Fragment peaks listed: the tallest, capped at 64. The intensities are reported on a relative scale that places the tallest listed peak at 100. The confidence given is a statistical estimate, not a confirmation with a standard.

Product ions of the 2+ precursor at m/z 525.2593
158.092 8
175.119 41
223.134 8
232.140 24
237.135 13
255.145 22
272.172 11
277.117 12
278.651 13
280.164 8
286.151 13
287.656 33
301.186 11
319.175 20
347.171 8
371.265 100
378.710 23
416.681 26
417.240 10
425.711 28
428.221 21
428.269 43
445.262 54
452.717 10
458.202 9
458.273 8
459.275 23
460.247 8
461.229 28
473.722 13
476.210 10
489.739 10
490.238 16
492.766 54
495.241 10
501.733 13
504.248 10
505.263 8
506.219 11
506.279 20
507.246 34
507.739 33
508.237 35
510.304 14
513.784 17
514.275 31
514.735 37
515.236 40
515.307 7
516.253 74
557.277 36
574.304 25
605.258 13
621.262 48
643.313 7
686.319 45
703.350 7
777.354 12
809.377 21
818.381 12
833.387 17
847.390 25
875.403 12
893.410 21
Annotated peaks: {"175.119": "y1 +R", "232.140": "y2 +G", "445.262": "y4 +GR", "574.304": "y5 +E", "287.656": "y5^2+", "703.350": "y6 +E", "425.711": "y7^2+ +F", "461.229": "y8^2+ +A", "489.739": "y9^2+ +G", "347.171": "b4", "476.210": "b5 +E", "605.258": "b6 +E", "818.381": "b8 +GR", "875.403": "b9 +G", "158.092": "y1-NH3", "557.277": "y5-NH3", "278.651": "y5-H2O^2+", "686.319": "y6-NH3", "833.387": "y7-NH3", "452.717": "y8-NH3^2+", "458.202": "b5-H2O", "319.175": "a4", "516.253": "precursor-H2O^2+"}
Candidate: AGAFEEGRGR, probability 99%
PTMs: none | Elemental formula: C43H68N16O15 | Matched intensity: 37% | Bond coverage: 8 of 9 | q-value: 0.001 | Observed mass: 1048.504 Da | Residues the ladder does not order: G7-R8

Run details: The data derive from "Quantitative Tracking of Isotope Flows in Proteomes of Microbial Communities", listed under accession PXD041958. Digest: trypsin. Which instrument and fragmentation? LTQ Orbitrap Velos and CID.